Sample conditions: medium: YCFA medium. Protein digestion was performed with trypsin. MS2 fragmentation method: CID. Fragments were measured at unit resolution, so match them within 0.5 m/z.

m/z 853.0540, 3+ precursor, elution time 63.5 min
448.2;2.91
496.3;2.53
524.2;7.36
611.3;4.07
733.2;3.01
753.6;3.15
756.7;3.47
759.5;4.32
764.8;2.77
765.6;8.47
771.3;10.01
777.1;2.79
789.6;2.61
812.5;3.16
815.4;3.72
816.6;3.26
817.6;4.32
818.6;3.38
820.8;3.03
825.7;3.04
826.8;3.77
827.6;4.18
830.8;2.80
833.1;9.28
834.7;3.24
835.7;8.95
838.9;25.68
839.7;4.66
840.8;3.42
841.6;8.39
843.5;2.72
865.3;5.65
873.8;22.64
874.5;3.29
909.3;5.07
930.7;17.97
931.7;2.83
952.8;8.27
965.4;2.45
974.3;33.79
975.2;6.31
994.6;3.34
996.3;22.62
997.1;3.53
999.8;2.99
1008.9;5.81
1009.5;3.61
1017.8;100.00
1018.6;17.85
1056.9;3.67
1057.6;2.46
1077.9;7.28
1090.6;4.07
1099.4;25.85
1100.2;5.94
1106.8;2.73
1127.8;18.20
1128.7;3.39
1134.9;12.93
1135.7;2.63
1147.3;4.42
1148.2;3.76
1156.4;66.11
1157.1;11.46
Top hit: DMGGYSSNPEVAK[Carbamyl]AIETTYEHSK
Probability correct: 70%
Lower-ranked matches: another sequence or form (confidence 30%)
Observed mass: 2556.140 Da
What each peak is: b5 at 524.2, b6 at 611.3, y21^3 at 771.3, y7 at 865.3, y15^2 at 873.8, b9 at 909.3, y16^2 at 930.7, y17^2 at 974.3, y18^2 at 1017.8, y19^2 at 1099.4, y20^2 at 1127.8, y21^2 at 1156.4